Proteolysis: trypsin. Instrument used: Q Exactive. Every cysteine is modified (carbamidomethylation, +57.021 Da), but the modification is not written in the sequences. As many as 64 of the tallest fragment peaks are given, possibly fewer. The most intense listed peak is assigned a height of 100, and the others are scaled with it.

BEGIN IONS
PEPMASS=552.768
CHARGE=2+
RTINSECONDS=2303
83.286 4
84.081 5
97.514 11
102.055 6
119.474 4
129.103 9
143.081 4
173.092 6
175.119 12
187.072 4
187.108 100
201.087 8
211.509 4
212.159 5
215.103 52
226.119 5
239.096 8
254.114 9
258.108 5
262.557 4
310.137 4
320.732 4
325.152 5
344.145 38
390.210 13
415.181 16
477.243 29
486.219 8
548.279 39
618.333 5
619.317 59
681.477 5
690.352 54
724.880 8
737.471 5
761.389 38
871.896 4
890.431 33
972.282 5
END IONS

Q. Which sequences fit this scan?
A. {"DVEAAAASGSAR": 0.99}

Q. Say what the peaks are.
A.
187.108: a2
619.317: y7
690.352: y8
215.103: b2
548.279: y6
761.389: y9
344.145: b3
890.431: y10
477.243: y5
415.181: b4
390.210: y4
175.119: y1
486.219: b5
201.087: internal EA
102.055: immonium E
173.092: internal EA-CO
143.081: internal AA

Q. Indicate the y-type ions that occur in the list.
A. y1, y4, y5, y6, y7, y8, y9 and y10.

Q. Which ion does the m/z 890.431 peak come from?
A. At m/z 890.431 the ion is y10, which denotes the last 10 residues (EAAAASGSAR), charge 1+.

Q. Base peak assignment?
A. The ion observed at m/z 187.108 is a2. It represents the first 2 residues (DV), charge 1+, minus CO.